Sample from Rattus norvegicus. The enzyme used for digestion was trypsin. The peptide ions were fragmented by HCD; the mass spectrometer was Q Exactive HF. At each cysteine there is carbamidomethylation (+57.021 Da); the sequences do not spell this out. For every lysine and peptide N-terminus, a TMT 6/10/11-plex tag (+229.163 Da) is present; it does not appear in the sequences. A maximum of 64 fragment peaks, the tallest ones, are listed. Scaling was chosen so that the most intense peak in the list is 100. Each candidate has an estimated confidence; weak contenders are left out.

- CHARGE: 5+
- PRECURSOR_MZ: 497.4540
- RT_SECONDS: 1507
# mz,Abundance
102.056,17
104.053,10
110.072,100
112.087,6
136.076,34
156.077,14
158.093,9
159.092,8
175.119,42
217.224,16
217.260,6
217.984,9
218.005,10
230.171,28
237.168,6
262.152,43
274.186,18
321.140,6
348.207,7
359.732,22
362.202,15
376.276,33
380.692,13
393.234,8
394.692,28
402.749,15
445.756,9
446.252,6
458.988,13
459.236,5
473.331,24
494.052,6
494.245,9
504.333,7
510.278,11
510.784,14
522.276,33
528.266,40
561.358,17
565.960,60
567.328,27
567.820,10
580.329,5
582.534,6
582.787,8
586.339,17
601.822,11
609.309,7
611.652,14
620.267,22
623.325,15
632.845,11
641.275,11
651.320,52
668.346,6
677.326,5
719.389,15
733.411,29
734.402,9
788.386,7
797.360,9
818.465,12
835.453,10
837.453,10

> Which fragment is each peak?
175.119 y1 | 359.732 y3++ | 445.756 y5++ | 510.278 y6++ | 528.266 y10+++ | 565.960 y11+++ | 611.652 y12+++ | 393.234 b1 | 522.276 b2 | 651.320 b3 | 788.386 b4 | 394.692 b4++ | 158.093 y1-NH3 | 623.325 a3 | 494.052 prec-NH3^5 | 102.056 imm(E) | 110.072 imm(H) | 112.087 imm(R-NH3) | 136.076 imm(Y) | 159.092 imm(W) | 230.171 tag ion | 510.784 y6++ M+1

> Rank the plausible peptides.
YEEHLYERDEGDKWR (99%)

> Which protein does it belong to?
Glutathione S-transferase class-mu 26 kDa isozyme (P08515, Schistosoma japonicum), residues 28 to 42.

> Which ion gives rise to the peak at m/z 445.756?
m/z 445.756 corresponds to y5++, i.e. the last 5 residues (GDKWR), charge 2+.

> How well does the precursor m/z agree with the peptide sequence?
The theoretical value, m/z 497.4529, yields a relative error of +2.1 ppm.

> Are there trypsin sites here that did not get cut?
2; cleavage was missed after R8 and K13.